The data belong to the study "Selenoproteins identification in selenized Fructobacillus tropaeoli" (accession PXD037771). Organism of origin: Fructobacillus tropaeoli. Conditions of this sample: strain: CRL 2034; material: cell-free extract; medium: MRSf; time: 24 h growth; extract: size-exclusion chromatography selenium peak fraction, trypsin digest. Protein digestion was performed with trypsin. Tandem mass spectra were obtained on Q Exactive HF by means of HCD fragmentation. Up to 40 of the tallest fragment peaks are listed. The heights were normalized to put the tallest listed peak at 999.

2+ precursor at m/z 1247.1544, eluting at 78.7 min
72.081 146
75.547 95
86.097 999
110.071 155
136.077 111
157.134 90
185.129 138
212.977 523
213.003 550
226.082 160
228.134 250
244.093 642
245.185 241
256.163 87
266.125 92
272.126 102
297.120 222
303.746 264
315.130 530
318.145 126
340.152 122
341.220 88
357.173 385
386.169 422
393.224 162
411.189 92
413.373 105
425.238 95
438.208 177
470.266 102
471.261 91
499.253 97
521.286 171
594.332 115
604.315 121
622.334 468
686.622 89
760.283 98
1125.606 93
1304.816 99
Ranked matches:
1. AIAHQTPGYVGADLENLLNEAALL: 85%
Chemical formula: C111H177N29O36 | Theoretical neutral mass: 2492.2911 Da | Precursor error: +1.3 ppm | Intensity explained: 64% | Bond coverage: 6 of 23 | Precursor neutral mass: 2492.294 Da | Order not fixed by the main ion series: A1-I2, P7-A22
Fragment assignments: imm. L/I 86.10; GAD internal 244.09; NEA internal 315.13; b6+ 622.33; NEAA internal 386.17; VGA internal 228.13; y2+ 245.19; NEA-H2O internal 297.12; AHQT internal 438.21; b5+ 521.29; b4+ 393.22; imm. H 110.07; imm. V 72.08; b2+ 185.13; PGY internal 318.15; b6-H2O+ 604.32; a6+ 594.33; imm. Y 136.08; EAA internal 272.13; a2+ 157.13; NLL internal 341.22; b3+ 256.16